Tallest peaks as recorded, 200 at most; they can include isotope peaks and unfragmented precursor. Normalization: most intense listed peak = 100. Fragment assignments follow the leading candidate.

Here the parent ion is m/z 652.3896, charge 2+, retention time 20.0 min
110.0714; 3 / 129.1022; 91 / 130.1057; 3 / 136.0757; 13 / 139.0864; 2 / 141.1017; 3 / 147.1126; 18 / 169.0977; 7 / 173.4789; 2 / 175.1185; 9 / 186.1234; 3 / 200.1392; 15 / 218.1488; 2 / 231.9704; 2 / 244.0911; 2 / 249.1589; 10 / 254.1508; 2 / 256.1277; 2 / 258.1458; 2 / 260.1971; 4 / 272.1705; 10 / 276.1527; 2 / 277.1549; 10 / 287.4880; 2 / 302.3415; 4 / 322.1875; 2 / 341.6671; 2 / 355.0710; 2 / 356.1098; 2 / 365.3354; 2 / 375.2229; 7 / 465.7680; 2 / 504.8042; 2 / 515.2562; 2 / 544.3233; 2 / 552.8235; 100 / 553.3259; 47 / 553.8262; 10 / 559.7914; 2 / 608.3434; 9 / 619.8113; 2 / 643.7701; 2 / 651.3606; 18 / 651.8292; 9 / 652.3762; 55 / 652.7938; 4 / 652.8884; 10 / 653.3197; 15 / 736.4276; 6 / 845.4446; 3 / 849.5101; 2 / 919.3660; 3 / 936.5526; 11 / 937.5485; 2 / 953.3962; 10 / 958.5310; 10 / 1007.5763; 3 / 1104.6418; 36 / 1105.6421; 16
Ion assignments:
- 147.1126: y1 +K
- 260.1971: y2 +I
- 608.3434: y5 +GQY
- 736.4276: y6 +K
- 849.5101: y7 +L
- 936.5526: y8 +S
- 1007.5763: y9 +A
- 1104.6418: y10 +P
- 552.8235: y10^2
- 200.1392: b2 +AK
- 129.1022: y1-H2O
- 141.1017: int(PA-CO)
- 169.0977: int(PA)
- 186.1234: int(KG)
- 249.1589: int(YI-CO)
- 256.1277: int(PAS)
- 277.1549: int(YI)
- 136.0757: immonium Y
- 130.1057: y1-H2O 13C
- 553.3259: y10^2 13C
- 553.8262: y10^2 13C2
- 937.5485: y8 13C
- 1105.6421: y10 13C
Proposed sequence: AKPASLKGQYIK
Reliability: 0.99
Could also be: none close
Modified residues: none
Formula: C60H102N16O16
Calculated mass: 1302.7660 Da
Mass error: -1.0 ppm
Intensity explained: 66%
Cleavages seen: 8 of 11
Residues the ladder does not order: A1-K2, G8-Y10

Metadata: Proteins were digested with trypsin.